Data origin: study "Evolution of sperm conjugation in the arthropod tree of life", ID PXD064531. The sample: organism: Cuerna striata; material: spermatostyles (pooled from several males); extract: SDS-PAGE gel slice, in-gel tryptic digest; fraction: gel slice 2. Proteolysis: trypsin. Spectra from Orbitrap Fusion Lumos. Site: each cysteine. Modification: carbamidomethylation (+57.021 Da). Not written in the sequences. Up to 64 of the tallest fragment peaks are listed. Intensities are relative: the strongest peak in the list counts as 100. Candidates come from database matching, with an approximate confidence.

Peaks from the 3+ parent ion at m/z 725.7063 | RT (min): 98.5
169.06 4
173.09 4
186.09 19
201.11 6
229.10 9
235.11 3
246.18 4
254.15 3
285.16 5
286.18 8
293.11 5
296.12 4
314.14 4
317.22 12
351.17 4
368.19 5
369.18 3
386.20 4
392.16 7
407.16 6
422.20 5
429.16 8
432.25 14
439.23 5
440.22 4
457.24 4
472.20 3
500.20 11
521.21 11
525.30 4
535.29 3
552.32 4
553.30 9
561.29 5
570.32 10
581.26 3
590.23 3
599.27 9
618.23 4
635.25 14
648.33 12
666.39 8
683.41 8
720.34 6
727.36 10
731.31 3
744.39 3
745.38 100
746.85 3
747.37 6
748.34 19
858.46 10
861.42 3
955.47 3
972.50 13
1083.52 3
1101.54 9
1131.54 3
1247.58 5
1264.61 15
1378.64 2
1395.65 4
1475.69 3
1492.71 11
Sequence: ANVTALLPMYENLPSEN[Deamidated]AVK
Estimated confidence: confident
Also possible: nothing close
Elemental formula: C96H155N23O32S
Precursor error: +1.9 ppm
Intensity explained: 87%
Cleavages seen: 17 of 19
From protein: Cytosol aminopeptidase domain-containing protein (g.27273, A0A1B6GLC1)
Location: 238-257
Neutral mass: 2174.097 Da
Ions assigned: b2-NH3 (169.06); TA internal (173.09); b2 (186.09); PM-CO internal (201.11); PM internal (229.10); y2 (246.18); b3 (285.16); TAL internal (286.18); YE internal (293.11); PSE-H2O internal (296.12); PSE internal (314.14); y3 (317.22); b4-H2O (368.19); b4-NH3 (369.18); b4 (386.20); PMY internal (392.16); YEN internal (407.16); PSEN[Deamidated] internal (429.16); y4 (432.25); b5-H2O (439.23); b5-NH3 (440.22); b5 (457.24); PSEN[Deamidated]A internal (500.20); PMYE internal (521.21); b6-H2O (552.32); b6-NH3 (553.30); y5 (561.29); b6 (570.32); PSEN[Deamidated]AV internal (599.27); PMYEN internal (635.25); y6 (648.33); b7-NH3 (666.39); b7 (683.41); y7-H2O (727.36); y7 (745.38); y13++ (746.85); PMYENL internal (748.34); y8 (858.46); y9-NH3 (955.47); y9 (972.50); y10 (1101.54); y11-NH3 (1247.58); y11 (1264.61); y12 (1395.65); y13 (1492.71)